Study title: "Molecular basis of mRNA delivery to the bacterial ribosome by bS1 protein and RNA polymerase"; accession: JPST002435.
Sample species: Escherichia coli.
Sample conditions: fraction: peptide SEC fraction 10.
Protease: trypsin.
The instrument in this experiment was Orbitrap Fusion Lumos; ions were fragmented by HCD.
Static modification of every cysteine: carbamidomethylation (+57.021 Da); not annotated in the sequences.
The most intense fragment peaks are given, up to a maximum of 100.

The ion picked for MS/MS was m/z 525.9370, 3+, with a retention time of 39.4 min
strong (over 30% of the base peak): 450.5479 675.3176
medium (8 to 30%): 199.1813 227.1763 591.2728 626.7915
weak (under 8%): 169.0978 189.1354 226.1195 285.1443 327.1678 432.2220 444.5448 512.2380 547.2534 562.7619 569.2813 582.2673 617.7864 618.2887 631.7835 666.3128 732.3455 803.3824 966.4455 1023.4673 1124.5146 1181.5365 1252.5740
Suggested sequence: LIPAGTGYAYHQDR[Methyl] (about even, 50%); or LIPAGTGYAYHQD[Methyl]R (about even, 40%)
Source protein: DNA-directed RNA polymerase subunit beta' (rpoC, P0A8T8)
Residues: 1356-1369
Peak assignments under the best match:
| m/z | ion |
|---|---|
| 169.0978 | int(PA) |
| 189.1354 | y1 |
| 199.1813 | a2 |
| 226.1195 | int(PAG) |
| 227.1763 | b2 |
| 285.1443 | y4++ |
| 327.1678 | int(PAGT) |
| 432.2220 | y3 |
| 450.5479 | y12+++ |
| 512.2380 | y8++ |
| 547.2534 | int(PAGTGY) |
| 562.7619 | y9++ |
| 569.2813 | y4 |
| 582.2673 | y10-H2O++ |
| 591.2728 | y10++ |
| 617.7864 | y11-H2O++ |
| 618.2887 | y11-H2O++ isotope |
| 626.7915 | y11++ |
| 666.3128 | y12-H2O++ |
| 675.3176 | y12++ |
| 732.3455 | y5 |
| 803.3824 | y6 |
| 966.4455 | y7 |
| 1023.4673 | y8 |
| 1124.5146 | y9 |
| 1181.5365 | y10 |
| 1252.5740 | y11 |